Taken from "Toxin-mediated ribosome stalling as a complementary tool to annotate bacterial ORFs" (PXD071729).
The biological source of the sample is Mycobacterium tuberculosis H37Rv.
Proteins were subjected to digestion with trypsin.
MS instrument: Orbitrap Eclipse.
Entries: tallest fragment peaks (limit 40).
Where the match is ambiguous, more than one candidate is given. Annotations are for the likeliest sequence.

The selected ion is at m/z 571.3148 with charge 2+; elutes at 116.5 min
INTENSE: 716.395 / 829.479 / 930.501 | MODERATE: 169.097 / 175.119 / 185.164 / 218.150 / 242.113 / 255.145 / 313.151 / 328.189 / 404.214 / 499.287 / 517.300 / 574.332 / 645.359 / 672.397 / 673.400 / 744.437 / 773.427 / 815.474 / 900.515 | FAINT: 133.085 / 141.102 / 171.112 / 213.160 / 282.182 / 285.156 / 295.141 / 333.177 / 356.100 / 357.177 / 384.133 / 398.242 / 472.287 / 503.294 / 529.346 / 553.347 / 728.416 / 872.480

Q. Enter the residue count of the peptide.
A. It has 12 residues.

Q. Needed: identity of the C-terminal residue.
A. K, that is, lysine.

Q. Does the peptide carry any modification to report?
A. Negative.

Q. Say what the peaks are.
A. y2 218.150; b3 242.113; int. PAL 282.182; a4 285.156; b4-H2O 295.141; b4 313.151; y3 333.177; y4 404.214; y10 2+ 499.287; y5 517.300; y6 645.359; y7 716.395; y8 829.479; y9 900.515

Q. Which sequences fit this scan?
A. SGPALAQIADAK
Probability correct: 0.99